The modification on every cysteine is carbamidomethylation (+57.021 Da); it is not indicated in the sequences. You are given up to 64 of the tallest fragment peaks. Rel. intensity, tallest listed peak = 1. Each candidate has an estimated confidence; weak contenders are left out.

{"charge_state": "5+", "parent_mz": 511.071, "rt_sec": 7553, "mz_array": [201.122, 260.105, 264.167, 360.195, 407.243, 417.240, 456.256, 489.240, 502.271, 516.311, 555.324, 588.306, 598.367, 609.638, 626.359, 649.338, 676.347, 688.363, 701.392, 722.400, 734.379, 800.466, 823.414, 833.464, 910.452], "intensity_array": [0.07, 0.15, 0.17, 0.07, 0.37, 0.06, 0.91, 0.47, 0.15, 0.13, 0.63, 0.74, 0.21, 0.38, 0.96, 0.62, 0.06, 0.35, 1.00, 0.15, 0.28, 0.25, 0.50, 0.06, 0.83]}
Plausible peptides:
- LRGEVAVMDIHDETGKVIVEQGR [0.90]
Formula: C108H183N33O36S
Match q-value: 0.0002
Residues the ladder does not order: L1-E4, M8-I10, H11-K16, Q21-R23
Fragment ions:
- 360.20: y3
- 456.26: b4
- 489.24: y4
- 555.32: b5
- 588.31: y5
- 598.37: a6
- 609.64: y16^3
- 626.36: b6
- 688.36: b19^3
- 701.39: y6
- 734.38: y13^2
- 800.47: y7
Another precursor seems to contribute: GMALFNAAAR, 2+, precursor 511.27. Ions: b3 260.11, y5 502.27, y6 649.34, y8 833.46

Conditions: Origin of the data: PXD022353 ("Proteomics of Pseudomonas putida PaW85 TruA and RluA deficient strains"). Source organism: Pseudomonas putida KT2440. Experimental condition: strain: PaW85 (KT2440 isogenic); material: whole cells; genotype: wild type; medium: M9 glucose + casamino acids; time: mid-log phase. Digestion was done with trypsin. Instrument for these spectra: LTQ Orbitrap XL.